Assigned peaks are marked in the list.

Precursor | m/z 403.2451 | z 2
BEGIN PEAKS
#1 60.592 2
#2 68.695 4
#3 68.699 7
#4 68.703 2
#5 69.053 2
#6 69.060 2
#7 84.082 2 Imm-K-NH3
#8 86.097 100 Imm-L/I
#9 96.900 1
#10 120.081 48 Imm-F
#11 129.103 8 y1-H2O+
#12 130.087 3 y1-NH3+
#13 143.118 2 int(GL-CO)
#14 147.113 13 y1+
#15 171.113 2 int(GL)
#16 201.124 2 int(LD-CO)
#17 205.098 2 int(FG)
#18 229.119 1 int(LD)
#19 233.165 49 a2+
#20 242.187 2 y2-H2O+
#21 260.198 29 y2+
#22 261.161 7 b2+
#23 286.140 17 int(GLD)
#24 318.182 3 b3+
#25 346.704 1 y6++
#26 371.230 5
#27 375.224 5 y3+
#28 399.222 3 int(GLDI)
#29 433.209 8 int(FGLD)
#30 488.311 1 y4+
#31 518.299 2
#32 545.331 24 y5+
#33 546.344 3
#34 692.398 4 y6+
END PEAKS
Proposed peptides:
1. LFGLDIK	0.99
Elemental formula: C39H64N8O10 | Calculated mass: 804.4745 Da | Error: +1.4 ppm | Backbone bonds with an ion: 6 of 6 | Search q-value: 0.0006 | Precursor neutral mass: 804.476 Da | Residues whose order the peaks leave open: none

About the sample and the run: Taxonomy: Mus musculus. Sample conditions: material: primary hepatocytes; genotype: liver-specific Cluh knockout. Enzyme used for proteolysis: trypsin. Fragment spectra were generated by HCD and measured on Q Exactive.